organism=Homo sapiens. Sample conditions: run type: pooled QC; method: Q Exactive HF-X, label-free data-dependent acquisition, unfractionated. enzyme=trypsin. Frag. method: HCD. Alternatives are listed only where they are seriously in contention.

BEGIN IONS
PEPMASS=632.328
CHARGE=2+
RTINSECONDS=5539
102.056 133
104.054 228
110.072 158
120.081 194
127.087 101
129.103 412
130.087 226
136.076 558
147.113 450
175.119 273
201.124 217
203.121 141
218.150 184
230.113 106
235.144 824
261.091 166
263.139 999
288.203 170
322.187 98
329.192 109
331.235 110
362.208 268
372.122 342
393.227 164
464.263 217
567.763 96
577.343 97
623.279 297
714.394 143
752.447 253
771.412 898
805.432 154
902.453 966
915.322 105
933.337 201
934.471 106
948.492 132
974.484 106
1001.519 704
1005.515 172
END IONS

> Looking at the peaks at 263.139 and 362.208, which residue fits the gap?
The gap equals 99.069 and corresponds to valine (V), which has a residue mass of 99.068.

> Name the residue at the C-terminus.
It is arginine (R).

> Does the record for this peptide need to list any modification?
None to report.

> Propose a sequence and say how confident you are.
VYVMGGSQLGPR
Chance of being right: 99%

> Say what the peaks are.
175.119 y1, 329.192 y3, 714.394 y7, 771.412 y8, 902.453 y9, 1001.519 y10, 263.139 b2, 362.208 b3, 974.484 b10-H2O, 235.144 a2, 104.054 Imm-M, 136.076 Imm-Y

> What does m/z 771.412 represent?
The ion y8 gives the peak at m/z 771.412; it corresponds to the last 8 residues (GGSQLGPR), charge 1+.